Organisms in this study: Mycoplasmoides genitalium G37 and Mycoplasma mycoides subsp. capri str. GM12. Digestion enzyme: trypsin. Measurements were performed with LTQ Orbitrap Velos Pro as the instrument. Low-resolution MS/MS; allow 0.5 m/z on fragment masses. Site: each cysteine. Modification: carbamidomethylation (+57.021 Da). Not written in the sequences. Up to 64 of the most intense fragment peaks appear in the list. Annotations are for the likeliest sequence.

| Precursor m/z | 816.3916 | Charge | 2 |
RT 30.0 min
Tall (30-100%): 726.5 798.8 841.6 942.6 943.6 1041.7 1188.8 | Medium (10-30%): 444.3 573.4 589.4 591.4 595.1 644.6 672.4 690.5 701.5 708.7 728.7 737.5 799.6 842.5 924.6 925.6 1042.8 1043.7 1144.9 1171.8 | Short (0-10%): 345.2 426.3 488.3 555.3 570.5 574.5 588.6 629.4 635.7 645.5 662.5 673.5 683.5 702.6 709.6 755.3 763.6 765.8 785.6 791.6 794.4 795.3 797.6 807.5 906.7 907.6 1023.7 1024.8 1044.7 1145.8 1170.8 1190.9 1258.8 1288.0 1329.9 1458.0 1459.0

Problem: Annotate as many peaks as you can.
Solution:
m/z 488.3: y4
m/z 589.4: y5
m/z 726.5: y6
m/z 841.6: y7
m/z 942.6: y8
m/z 1041.7: y9
m/z 1188.8: y10
m/z 595.1: y10++
m/z 644.6: y11++
m/z 737.5: y13++
m/z 345.2: b4
m/z 444.3: b5
m/z 591.4: b6
m/z 690.5: b7
m/z 791.6: b8
m/z 906.7: b9
m/z 1258.8: b12
m/z 924.6: y8-H2O
m/z 925.6: y8-NH3
m/z 1023.7: y9-H2O
m/z 1170.8: y10-H2O
m/z 1171.8: y10-NH3
m/z 728.7: y13-H2O++
m/z 426.3: b5-H2O
m/z 573.4: b6-H2O
m/z 672.4: b7-H2O
m/z 662.5: a7
m/z 763.6: a8
m/z 807.5: prec-H2O++
m/z 574.5: b6-H2O isotope
m/z 842.5: y7 isotope
m/z 943.6: y8 isotope
m/z 1042.8: y9 isotope

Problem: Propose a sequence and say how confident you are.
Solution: {"TGGEVFVTDHTNAQR": "99%"}

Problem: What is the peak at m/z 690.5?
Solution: The m/z 690.5 peak is b7, meaning the first 7 residues (TGGEVFV), charge 1+.